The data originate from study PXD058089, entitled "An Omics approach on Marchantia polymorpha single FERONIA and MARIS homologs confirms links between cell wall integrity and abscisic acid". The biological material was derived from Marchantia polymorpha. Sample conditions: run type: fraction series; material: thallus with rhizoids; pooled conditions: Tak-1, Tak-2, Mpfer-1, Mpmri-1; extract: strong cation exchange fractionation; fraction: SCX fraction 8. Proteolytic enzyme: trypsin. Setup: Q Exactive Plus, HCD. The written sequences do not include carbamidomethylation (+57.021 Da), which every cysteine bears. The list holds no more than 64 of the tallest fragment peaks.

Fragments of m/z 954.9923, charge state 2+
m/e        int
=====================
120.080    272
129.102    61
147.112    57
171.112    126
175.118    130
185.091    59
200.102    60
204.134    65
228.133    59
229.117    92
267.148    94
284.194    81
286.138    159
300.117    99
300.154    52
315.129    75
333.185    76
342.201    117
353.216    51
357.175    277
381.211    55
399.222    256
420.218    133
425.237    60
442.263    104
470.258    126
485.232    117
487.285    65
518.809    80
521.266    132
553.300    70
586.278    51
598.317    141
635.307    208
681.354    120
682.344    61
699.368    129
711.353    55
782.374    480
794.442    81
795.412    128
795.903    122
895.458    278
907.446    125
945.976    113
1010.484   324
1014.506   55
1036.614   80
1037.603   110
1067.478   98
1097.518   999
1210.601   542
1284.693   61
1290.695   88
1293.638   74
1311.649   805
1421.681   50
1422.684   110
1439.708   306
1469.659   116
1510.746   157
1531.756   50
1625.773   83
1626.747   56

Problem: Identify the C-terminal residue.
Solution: Arginine, written R.

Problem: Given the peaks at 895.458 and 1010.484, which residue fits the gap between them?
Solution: Spacing 115.026 -> aspartate (D), residue mass 115.027.

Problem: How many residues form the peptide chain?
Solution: Residues: 18.

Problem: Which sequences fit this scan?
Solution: LGLDAQTLSDIFNTSSAR
Reliability: fairly high
Other possibilities: none in contention

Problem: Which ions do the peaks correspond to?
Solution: y1 = 175.12, y3 = 333.19, y4 = 420.22, y5 = 521.27, y6 = 635.31, y7 = 782.37, y8 = 895.46, y9 = 1010.48, y10 = 1097.52, y11 = 1210.60, y12 = 1311.65, y13 = 1439.71, y14 = 1510.75, y15 = 1625.77, b2 = 171.11, b3 = 284.19, b4 = 399.22, b5 = 470.26, b6 = 598.32, b7 = 699.37, b10 = 1014.51, y12-H2O = 1293.64, y13-NH3 = 1422.68, y13-H2O 2+ = 711.35, b4-H2O = 381.21, b7-H2O = 681.35, b7-NH3 = 682.34, b8-H2O = 794.44, a5 = 442.26, precursor-H2O 2+ = 945.98, AQ internal = 200.10, LD internal = 229.12, GLD internal = 286.14, LDA internal = 300.15, DAQ internal = 315.13, GLDA internal = 357.18, immonium F = 120.08

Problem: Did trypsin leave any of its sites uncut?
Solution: No missed cleavages.

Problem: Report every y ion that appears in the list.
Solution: y1, y3, y4, y5, y6, y7, y8, y9, y10, y11, y12, y13, y14 and y15.

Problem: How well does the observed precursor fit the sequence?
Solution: From the calculated m/z, 954.9867, an error of +5.9 ppm follows.